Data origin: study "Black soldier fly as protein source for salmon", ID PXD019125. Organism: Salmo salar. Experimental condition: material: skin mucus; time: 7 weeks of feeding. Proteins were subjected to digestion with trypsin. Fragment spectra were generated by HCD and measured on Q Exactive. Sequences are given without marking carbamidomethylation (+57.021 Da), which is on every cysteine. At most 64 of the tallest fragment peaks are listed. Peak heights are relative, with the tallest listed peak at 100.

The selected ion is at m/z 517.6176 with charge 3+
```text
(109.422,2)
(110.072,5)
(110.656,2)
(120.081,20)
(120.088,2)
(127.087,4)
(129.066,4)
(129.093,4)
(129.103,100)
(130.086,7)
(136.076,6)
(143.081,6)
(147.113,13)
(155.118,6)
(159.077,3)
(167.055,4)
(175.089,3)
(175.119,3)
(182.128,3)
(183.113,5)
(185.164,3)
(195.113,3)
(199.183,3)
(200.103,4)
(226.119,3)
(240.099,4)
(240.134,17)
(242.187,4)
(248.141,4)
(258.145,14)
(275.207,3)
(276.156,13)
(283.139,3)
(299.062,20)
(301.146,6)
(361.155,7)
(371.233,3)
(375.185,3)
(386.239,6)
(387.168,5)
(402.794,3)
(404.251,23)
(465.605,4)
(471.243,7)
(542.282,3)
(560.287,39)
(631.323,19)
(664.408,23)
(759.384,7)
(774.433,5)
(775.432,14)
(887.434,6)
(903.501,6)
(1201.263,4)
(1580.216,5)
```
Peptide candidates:
- KAAMSAAQQFIKEK (firm)
Mods: none | Calculated mass: 1549.8286 Da | Mass error: +1.5 ppm | Intensity explained: 72% | Bonds covered: 7 of 13 | Protein's organism: Salmo salar | Precursor neutral mass: 1549.831 Da
Peak identities:
```text
(109.422,2) [?]
(110.072,5) [?]
(110.656,2) [?]
(120.081,20) [F immonium]
(120.088,2) [?]
(127.087,4) [b3-H2O++]
(129.066,4) [?]
(129.093,4) [?]
(129.103,100) [y1-H2O]
(130.086,7) [y1-NH3]
(136.076,6) [?]
(143.081,6) [int. AA]
(147.113,13) [y1]
(155.118,6) [?]
(159.077,3) [int. SA]
(167.055,4) [?]
(175.089,3) [?]
(175.119,3) [?]
(182.128,3) [b2-H2O]
(183.113,5) [b2-NH3]
(185.164,3) [?]
(195.113,3) [?]
(199.183,3) [?]
(200.103,4) [int. AQ]
(226.119,3) [?]
(240.099,4) [?]
(240.134,17) [?]
(242.187,4) [int. IK]
(248.141,4) [?]
(258.145,14) [y2-H2O]
(275.207,3) [?]
(276.156,13) [y2]
(283.139,3) [?]
(299.062,20) [?]
(301.146,6) [?]
(361.155,7) [int. AAMS]
(371.233,3) [int. IKE]
(375.185,3) [?]
(386.239,6) [y3-H2O]
(387.168,5) [?]
(402.794,3) [?]
(404.251,23) [y3]
(465.605,4) [?]
(471.243,7) [b5-H2O]
(542.282,3) [b6-H2O]
(560.287,39) [b6]
(631.323,19) [b7]
(664.408,23) [y5]
(759.384,7) [b8]
(774.433,5) [?]
(775.432,14) [y6-NH3]
(887.434,6) [b9]
(903.501,6) [y7-NH3]
(1201.263,4) [?]
(1580.216,5) [?]
```